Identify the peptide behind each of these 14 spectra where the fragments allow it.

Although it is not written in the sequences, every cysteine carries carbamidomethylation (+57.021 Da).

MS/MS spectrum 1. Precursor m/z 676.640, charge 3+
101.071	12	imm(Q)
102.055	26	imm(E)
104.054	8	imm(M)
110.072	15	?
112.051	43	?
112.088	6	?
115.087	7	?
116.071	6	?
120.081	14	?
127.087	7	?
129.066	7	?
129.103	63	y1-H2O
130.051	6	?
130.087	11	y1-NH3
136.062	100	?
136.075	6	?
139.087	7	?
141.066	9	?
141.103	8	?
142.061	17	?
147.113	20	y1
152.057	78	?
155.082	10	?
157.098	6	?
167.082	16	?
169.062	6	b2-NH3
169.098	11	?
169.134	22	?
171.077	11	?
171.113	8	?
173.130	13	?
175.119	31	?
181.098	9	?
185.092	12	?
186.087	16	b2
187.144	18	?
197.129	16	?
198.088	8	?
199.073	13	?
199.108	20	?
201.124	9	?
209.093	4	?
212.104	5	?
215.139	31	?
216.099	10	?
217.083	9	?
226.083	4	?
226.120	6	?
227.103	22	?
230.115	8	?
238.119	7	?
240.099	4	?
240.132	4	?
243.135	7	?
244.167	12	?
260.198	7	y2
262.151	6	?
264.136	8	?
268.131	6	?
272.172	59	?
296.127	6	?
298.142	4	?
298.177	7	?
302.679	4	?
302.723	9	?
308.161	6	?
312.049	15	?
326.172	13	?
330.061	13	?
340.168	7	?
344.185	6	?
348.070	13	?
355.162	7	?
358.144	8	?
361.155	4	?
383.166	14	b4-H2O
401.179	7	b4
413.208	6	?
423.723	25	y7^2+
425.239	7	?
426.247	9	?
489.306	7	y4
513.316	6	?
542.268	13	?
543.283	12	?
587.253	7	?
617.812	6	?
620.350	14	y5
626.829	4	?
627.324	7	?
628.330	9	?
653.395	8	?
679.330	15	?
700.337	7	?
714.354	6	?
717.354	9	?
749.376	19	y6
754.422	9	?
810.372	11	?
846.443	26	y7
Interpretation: ANNTIT(ph)PSSSEPEMTQIK (0.40); ANNTITPS(ph)SSEPEMTQIK (0.20); ANNTITPSSS(ph)EPEMTQIK (0.15); ANNTITPSS(ph)SEPEMTQIK (0.15)
The doubt is over which residue is modified.

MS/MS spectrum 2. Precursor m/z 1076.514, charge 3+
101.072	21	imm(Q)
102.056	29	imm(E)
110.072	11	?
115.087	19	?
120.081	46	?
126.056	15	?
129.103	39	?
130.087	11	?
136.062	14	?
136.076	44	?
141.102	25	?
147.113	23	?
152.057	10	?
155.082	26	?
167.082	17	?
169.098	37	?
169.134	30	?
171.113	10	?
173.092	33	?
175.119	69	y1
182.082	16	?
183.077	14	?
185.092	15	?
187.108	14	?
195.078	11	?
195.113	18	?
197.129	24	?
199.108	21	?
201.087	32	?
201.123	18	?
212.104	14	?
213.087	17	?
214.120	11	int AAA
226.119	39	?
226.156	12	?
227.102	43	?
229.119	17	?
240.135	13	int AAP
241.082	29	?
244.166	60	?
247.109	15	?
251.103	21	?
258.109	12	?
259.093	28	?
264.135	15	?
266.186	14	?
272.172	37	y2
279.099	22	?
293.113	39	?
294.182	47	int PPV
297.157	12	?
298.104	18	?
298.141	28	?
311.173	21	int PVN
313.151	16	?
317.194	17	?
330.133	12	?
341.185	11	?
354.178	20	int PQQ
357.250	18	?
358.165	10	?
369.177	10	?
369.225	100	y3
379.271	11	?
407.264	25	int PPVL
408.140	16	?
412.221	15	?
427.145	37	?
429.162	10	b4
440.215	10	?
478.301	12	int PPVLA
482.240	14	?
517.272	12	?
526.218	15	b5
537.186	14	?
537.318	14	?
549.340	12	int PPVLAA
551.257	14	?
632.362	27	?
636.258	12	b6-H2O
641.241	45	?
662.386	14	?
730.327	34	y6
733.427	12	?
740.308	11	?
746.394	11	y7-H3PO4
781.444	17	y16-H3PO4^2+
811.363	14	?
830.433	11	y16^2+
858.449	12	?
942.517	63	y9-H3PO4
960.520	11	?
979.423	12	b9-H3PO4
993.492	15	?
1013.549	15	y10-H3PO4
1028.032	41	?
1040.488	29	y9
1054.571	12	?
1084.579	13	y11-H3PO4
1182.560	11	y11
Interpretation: SDPEPQQQS(ph)PPLPSPPVLAAAPVNPPS(ph)PPR (0.60); SDPEPQQQSPPLPS(ph)PPVLAAAPVNPPS(ph)PPR (0.25)
The doubt is over which residue is modified.

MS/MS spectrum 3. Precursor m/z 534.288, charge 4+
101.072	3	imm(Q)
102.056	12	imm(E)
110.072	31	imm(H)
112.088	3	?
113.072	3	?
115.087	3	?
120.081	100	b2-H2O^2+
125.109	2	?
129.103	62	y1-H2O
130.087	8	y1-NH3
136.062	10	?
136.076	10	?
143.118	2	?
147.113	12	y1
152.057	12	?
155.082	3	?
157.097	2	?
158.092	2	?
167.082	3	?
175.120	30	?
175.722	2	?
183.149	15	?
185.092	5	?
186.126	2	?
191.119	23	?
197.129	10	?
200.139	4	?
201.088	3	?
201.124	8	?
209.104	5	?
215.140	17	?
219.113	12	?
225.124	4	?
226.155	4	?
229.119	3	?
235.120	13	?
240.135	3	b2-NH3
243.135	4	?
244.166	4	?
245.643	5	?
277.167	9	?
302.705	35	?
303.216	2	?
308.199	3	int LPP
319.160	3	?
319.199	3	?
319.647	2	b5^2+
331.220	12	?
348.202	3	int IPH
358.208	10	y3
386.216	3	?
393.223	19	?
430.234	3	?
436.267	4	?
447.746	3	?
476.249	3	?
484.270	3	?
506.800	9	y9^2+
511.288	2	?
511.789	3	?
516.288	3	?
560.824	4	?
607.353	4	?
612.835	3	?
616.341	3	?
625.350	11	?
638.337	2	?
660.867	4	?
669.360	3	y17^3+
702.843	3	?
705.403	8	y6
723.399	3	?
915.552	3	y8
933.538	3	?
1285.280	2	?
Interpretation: KQS(ph)ITELELPPIPHLPNK (0.50); KQSIT(ph)ELELPPIPHLPNK (0.40)
The doubt is over which residue is modified.

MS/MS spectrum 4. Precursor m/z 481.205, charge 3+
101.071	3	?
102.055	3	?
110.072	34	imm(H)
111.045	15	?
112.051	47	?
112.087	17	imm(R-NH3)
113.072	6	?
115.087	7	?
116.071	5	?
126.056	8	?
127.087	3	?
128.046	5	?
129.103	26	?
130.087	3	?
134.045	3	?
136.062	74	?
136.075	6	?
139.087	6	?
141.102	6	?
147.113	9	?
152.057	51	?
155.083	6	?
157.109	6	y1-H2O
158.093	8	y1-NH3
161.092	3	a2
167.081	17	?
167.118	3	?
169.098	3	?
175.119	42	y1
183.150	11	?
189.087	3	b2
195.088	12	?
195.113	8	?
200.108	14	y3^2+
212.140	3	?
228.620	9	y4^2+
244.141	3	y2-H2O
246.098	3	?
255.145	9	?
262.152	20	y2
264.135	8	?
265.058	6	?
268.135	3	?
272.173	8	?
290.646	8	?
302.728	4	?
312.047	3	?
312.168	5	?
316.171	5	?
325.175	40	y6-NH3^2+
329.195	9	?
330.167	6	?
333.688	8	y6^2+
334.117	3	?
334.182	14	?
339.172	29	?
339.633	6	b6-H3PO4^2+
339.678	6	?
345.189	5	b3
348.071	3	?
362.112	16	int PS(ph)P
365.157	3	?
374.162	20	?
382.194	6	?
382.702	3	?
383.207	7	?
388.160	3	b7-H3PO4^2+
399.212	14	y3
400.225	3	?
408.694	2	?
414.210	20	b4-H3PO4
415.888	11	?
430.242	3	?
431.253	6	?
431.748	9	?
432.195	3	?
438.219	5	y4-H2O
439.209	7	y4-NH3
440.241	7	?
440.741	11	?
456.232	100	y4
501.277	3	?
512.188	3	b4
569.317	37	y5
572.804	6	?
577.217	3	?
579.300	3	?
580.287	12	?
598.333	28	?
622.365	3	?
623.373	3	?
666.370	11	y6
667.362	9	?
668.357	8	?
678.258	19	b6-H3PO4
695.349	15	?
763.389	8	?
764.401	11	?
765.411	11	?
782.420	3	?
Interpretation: TSRS(ph)PS(ph)PLGHSR (0.98)
Modifications: phosphorylation on S4 and phosphorylation on S6
Bonds covered: 9 of 11
Order not shown by the fragments: T1-S2, P5-S6

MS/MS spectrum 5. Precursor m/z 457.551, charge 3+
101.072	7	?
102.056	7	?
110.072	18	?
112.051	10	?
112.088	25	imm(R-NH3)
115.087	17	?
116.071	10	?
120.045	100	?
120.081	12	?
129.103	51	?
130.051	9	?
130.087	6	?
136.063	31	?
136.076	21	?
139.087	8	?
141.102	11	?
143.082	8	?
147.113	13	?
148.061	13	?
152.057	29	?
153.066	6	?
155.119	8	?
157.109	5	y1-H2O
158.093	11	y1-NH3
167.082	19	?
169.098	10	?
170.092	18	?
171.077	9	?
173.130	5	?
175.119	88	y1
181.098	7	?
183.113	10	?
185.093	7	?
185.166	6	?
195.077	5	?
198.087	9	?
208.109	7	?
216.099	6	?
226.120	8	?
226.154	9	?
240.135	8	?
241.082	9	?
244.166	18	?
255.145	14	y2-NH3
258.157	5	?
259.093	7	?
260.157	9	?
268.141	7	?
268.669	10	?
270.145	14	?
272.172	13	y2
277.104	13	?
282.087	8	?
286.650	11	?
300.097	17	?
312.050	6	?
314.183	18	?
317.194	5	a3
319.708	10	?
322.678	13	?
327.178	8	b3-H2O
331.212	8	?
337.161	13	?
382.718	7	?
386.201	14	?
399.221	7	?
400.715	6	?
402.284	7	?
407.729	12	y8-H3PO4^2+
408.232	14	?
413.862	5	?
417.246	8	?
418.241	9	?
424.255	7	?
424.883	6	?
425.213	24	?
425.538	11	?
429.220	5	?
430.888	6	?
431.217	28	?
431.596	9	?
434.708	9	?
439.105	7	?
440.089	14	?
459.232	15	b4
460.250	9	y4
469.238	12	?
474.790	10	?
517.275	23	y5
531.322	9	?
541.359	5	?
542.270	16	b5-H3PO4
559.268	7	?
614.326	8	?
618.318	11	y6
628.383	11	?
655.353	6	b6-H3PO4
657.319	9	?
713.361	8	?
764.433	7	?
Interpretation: SRTNT(ph)LTGSTPR (0.80); S(ph)RTNTLTGSTPR (0.05); SRTNTLT(ph)GSTPR (0.05)
The doubt is over which residue is modified.

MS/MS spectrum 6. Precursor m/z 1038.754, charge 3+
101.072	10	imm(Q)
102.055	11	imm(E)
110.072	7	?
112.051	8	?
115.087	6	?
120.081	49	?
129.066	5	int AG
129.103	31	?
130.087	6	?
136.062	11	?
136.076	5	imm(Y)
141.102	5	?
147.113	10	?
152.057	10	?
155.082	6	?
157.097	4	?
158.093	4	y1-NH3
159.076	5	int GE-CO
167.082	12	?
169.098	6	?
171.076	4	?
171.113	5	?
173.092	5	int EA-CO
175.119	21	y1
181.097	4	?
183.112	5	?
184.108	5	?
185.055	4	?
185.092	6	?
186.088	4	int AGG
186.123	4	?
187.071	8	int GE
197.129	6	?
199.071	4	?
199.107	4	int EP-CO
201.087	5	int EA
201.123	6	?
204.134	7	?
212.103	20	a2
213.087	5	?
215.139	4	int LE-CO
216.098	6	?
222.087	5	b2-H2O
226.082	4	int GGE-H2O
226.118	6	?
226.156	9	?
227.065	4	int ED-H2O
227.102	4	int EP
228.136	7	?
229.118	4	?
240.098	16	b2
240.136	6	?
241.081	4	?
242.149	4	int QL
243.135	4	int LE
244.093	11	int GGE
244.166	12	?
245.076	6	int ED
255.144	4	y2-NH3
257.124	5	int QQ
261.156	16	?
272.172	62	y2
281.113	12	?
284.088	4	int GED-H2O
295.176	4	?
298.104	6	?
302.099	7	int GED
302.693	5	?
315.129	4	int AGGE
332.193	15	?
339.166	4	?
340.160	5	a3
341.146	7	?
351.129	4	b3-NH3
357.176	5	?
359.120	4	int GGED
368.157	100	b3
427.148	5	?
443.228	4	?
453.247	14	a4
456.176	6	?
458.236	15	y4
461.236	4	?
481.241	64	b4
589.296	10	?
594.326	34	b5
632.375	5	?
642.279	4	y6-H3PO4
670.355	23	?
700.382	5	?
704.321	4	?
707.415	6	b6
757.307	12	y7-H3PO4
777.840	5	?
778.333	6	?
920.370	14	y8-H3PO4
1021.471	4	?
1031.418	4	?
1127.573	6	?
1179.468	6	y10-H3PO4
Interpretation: (pyro)-QQQLLLEAAGGEDGEDAEMQYDS(ph)DGEPR (0.90)
Modifications: cyclisation to pyroglutamate on the N-terminus and phosphorylation on S23
Bonds covered: 8 of 27
Order not shown by the fragments: Q1-Q2, E7-D24, G25-E26

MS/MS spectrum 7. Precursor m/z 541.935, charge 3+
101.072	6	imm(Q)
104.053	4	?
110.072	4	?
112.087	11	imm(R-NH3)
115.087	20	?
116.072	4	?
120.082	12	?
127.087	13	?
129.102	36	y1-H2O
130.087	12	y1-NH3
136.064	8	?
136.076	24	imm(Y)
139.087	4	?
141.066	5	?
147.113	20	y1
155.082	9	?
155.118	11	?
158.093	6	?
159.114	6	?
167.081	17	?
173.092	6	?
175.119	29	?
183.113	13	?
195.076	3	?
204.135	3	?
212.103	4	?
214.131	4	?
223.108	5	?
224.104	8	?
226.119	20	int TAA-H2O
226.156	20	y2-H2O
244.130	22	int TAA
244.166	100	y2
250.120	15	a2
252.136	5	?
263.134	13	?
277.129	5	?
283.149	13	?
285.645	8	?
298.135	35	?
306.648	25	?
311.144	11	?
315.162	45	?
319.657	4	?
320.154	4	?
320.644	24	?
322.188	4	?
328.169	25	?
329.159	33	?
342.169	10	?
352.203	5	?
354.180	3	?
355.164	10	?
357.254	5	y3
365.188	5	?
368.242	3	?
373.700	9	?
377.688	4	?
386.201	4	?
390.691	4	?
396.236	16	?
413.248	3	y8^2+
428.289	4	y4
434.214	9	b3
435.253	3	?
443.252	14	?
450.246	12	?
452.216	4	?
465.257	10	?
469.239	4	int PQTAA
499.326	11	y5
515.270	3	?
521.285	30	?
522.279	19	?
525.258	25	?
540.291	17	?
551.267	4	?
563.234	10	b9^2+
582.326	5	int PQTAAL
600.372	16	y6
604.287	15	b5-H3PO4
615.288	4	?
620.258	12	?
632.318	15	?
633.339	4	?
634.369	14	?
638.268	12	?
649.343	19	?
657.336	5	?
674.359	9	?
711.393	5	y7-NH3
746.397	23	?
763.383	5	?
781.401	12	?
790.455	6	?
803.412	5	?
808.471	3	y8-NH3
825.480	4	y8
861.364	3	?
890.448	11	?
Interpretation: NYRTS(ph)PPQTAALPK (0.90); NYRT(ph)SPPQTAALPK (0.05)
The doubt is over which residue is modified.
Modifications: phosphorylation on S5
Bonds covered: 8 of 13
Order not shown by the fragments: N1-R3, T4-P6, P7-Q8

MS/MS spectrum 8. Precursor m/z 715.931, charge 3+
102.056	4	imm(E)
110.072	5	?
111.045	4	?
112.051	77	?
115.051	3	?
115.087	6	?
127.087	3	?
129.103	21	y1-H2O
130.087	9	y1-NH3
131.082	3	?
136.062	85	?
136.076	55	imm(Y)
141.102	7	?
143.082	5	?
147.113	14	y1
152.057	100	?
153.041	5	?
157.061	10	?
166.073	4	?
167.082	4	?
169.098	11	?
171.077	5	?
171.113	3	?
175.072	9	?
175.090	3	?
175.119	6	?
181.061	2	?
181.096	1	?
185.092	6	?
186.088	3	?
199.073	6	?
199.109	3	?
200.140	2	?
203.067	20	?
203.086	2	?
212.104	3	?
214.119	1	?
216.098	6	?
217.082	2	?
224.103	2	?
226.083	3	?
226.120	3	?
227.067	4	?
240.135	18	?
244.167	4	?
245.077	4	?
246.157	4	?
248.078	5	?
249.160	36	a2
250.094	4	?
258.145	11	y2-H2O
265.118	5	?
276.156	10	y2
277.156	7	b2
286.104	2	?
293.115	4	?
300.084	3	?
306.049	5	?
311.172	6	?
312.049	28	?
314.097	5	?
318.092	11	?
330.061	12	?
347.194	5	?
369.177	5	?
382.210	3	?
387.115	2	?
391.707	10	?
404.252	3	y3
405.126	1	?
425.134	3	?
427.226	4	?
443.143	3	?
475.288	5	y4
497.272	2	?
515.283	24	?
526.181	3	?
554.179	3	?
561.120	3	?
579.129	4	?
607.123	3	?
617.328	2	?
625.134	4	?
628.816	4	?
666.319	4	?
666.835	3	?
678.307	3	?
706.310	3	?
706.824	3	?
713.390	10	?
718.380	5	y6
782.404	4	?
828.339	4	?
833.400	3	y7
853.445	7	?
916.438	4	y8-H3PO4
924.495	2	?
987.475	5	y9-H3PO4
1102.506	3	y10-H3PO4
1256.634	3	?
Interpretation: LYEDES(ph)EDAT(ph)DNEAKEK (0.90); LY(ph)EDESEDAT(ph)DNEAKEK (0.10)
The doubt is over which residue is modified.
Modifications: phosphorylation on S6 and phosphorylation on T10
Bonds covered: 7 of 16
Order not shown by the fragments: L1-Y2, E3-T10, N12-E13

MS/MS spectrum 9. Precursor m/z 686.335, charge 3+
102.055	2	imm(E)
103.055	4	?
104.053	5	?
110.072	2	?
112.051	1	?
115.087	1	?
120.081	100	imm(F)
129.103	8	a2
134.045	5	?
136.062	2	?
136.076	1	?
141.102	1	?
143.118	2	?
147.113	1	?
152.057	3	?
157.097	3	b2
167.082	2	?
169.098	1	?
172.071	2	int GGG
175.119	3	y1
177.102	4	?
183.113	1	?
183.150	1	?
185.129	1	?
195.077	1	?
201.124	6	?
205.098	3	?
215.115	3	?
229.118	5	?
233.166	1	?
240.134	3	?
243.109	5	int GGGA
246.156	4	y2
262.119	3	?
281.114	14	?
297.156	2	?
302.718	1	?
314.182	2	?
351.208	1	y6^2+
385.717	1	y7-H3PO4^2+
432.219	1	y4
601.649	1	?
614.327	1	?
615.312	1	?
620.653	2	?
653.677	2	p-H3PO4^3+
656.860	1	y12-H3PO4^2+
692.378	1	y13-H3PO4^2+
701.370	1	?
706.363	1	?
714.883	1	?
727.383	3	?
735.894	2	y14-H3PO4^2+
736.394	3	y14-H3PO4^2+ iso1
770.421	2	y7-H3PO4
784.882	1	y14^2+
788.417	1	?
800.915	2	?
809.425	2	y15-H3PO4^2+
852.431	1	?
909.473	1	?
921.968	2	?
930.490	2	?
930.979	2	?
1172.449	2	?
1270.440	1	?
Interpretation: VGGGAFSATGLRDS(ph)LRGEAR (0.95)
Modifications: phosphorylation on S14
Bonds covered: 6 of 19
Order not shown by the fragments: V1-G2, G3-F6, S7-S14, L15-R16, G17-E18

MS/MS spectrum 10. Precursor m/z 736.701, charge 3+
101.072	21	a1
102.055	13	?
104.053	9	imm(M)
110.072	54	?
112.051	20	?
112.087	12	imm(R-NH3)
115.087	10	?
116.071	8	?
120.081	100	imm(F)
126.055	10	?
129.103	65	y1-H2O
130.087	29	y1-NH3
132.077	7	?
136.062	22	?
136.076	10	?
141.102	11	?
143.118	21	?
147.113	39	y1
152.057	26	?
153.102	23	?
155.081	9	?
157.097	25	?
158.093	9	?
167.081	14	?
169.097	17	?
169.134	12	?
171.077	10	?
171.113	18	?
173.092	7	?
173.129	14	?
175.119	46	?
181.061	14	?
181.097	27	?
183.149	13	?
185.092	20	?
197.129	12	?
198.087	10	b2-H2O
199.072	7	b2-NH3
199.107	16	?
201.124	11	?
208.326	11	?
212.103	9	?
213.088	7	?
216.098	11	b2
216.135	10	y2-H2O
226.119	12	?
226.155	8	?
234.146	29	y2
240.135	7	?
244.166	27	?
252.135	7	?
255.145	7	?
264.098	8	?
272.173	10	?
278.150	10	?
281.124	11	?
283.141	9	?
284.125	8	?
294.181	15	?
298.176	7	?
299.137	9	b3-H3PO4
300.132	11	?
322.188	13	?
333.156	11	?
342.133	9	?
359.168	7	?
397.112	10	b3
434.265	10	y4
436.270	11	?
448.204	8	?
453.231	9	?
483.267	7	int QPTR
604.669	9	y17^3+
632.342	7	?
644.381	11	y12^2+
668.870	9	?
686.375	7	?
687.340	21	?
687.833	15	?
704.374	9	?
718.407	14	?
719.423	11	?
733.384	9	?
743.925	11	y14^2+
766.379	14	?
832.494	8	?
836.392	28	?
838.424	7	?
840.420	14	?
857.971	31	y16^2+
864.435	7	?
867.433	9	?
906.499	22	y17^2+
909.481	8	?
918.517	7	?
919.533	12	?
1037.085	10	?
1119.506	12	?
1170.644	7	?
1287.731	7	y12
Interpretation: QST(ph)PPMAQPTRPVFGVSLSK (0.85); other (0.15)
Modifications: phosphorylation on T3
Bonds covered: 8 of 19
Order not shown by the fragments: Q1-S2, P5-M6, A7-Q8, P9-V16, S17-L18

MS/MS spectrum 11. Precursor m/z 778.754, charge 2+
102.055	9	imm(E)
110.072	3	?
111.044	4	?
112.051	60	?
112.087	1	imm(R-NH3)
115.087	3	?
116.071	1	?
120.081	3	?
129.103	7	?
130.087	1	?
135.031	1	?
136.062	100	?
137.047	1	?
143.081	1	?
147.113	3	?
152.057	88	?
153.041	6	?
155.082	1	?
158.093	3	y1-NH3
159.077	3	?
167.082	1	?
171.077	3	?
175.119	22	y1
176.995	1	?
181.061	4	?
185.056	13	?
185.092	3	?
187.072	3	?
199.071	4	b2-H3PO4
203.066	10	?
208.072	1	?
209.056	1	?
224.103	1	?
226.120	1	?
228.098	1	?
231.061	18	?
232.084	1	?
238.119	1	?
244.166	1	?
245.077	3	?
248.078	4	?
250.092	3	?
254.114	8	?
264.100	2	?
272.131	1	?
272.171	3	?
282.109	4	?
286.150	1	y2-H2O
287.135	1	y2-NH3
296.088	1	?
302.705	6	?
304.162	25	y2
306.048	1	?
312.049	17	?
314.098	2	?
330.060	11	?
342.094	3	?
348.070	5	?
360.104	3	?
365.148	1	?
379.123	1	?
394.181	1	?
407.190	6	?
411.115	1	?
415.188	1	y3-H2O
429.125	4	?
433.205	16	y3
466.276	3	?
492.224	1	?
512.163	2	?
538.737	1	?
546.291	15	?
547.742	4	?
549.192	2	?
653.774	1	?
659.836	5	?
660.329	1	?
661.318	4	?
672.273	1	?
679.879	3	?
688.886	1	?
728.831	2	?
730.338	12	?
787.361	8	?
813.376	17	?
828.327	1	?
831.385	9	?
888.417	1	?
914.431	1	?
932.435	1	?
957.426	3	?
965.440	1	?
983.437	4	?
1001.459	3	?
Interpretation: S(ph)ESES(ph)VSEEEER (0.45); S(ph)ESESVS(ph)EEEER (0.20); SES(ph)ES(ph)VSEEEER (0.10); S(ph)ES(ph)ESVSEEEER (0.05); other (0.20)
The doubt is over which residue is modified.

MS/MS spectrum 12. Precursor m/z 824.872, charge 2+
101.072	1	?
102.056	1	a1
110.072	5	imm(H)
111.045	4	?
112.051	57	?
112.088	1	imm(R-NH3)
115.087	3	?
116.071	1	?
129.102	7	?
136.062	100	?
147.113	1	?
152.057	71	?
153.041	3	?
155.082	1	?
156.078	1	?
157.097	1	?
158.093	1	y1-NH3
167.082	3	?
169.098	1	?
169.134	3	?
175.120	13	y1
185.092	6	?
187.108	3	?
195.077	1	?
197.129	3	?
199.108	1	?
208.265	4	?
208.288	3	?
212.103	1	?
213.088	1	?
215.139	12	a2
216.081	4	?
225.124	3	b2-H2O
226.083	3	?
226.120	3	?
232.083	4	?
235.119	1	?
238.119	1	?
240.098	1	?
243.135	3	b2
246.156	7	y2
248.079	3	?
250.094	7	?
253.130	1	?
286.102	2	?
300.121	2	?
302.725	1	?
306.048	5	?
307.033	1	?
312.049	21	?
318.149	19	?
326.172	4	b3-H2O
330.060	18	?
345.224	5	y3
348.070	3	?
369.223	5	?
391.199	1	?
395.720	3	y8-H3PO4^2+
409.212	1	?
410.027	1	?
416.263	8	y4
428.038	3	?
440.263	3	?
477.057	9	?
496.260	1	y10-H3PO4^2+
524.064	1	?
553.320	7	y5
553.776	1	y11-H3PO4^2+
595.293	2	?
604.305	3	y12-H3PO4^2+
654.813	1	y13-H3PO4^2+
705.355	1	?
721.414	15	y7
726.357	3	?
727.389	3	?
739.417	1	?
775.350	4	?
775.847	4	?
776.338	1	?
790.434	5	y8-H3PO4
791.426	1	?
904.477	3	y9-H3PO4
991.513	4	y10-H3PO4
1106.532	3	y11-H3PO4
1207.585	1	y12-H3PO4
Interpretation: ELTTDSNS(ph)PAHAVAR (0.98)
Modifications: phosphorylation on S8
Bonds covered: 7 of 14
Order not shown by the fragments: E1-L2, T3-S8, P9-A10

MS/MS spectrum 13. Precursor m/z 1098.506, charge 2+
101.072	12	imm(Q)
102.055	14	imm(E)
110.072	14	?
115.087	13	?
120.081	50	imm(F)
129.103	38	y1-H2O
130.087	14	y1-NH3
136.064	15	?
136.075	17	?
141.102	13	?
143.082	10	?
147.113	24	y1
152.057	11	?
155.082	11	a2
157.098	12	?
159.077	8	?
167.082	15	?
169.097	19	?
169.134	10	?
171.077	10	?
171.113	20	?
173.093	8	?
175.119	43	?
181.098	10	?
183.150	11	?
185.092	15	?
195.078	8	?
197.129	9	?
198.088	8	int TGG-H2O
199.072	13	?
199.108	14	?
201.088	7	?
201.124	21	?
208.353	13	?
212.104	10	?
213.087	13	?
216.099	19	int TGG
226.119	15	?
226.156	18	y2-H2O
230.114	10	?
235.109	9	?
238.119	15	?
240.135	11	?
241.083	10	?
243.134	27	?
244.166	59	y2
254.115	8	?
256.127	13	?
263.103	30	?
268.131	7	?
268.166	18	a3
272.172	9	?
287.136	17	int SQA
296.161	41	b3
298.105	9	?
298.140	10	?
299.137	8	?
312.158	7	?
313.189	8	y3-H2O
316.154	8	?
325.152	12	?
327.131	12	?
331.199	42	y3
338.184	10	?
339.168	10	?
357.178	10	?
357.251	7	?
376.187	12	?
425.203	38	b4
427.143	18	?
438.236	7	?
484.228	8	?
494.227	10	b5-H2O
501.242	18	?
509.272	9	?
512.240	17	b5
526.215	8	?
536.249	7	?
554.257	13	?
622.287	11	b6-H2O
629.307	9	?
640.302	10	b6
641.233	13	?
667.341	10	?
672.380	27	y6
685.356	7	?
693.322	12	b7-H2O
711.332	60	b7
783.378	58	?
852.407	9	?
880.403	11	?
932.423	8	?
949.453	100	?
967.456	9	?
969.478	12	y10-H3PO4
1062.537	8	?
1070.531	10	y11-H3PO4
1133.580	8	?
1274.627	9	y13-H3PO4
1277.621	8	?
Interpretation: (pyro)-QALESQALGFTGGNS(ph)PMLSPK (0.95)
Modifications: cyclisation to pyroglutamate on the N-terminus and phosphorylation on S15
Bonds covered: 9 of 20
Order not shown by the fragments: Q1-L3, L8-S15, P16-L18

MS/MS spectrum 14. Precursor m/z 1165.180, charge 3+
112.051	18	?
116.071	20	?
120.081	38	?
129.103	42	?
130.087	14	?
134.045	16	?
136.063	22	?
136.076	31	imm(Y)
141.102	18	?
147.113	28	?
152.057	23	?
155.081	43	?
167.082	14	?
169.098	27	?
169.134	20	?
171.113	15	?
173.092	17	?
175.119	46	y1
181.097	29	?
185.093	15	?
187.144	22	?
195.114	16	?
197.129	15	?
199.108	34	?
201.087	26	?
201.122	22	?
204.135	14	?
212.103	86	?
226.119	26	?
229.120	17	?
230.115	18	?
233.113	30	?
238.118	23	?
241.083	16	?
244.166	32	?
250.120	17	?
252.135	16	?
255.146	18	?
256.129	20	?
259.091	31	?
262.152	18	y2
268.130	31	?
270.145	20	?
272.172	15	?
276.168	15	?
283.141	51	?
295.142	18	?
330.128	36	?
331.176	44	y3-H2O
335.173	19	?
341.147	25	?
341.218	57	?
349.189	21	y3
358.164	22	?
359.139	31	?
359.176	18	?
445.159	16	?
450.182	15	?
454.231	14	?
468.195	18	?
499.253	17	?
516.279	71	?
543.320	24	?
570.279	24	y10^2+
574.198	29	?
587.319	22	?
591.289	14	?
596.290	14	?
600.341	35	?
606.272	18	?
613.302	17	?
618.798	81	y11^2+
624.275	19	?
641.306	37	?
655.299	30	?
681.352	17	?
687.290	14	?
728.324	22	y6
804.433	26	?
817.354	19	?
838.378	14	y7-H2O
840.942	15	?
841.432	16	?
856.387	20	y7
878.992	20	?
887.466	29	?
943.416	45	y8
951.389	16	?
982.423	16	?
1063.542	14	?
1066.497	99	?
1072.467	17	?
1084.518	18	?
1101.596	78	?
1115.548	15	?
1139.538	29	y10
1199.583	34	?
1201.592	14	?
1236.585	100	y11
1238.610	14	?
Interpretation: SMPST(ph)PATTPPGSTIQSMQNYPPVSQSYESSR (0.30); S(ph)MPSTPATTPPGSTIQSMQNYPPVSQSYESSR (0.20); SMPS(ph)TPATTPPGSTIQSMQNYPPVSQSYESSR (0.15); SMPSTPATT(ph)PPGSTIQSMQNYPPVSQSYESSR (0.15); other (0.20)
The doubt is over which residue is modified.

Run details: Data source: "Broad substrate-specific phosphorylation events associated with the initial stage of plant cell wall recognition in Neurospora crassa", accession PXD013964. The biological source of the sample is Neurospora crassa. Protease used: trypsin. Acquired on Q Exactive.